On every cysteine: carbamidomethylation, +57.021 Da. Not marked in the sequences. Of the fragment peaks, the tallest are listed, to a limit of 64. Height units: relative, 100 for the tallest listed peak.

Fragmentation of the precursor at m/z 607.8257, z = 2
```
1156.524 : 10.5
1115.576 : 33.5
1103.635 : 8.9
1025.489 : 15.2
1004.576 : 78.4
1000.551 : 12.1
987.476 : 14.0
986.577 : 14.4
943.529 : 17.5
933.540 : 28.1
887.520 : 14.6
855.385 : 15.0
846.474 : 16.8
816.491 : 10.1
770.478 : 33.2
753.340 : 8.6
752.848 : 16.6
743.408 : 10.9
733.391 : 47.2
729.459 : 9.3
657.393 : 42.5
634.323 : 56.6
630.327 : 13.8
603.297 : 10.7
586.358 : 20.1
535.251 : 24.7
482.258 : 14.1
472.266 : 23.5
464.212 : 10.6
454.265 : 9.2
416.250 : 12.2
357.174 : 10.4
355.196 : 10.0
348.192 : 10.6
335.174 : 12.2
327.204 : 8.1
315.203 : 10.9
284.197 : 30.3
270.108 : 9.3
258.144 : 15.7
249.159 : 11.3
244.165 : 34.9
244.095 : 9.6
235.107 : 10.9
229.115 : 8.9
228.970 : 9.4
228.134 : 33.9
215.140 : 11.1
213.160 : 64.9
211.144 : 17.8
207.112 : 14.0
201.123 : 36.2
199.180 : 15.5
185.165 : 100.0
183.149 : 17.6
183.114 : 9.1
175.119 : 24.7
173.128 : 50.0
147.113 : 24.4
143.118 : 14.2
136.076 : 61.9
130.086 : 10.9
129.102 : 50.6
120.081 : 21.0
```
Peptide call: VN(+0.98)GPLVVAEGMK, 99%
Modified residues: deamidation on N2
Error: -0.7 ppm
Share of listed intensity explained: 27%
Bonds covered: 10 of 11
Measured neutral mass: 1213.637 Da
Order not fixed by the main ion series: G10-M11
Interpreted peaks:
  129.102 y1-H2O
  130.086 y1-NH3
  147.113 y1
  270.108 int(N(+0.98)GP)
  335.174 y3
  357.174 int(VAEG)
  454.265 a5
  464.212 y4
  472.266 y9²⁺
  482.258 b5
  535.251 y5
  634.323 y6
  733.391 y7
  846.474 y8
  943.529 y9
  1000.551 y10
  1115.576 y11

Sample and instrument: Conditions of this sample: organism: Metallosphaera javensis and Candidatus Micrarchaeota ARM-1; material: whole cells; treatment: co-culture with symbiont ARM-1. Proteins were cut into peptides with trypsin. For these measurements the instrument was Orbitrap Exploris 480 and fragmentation was done by HCD.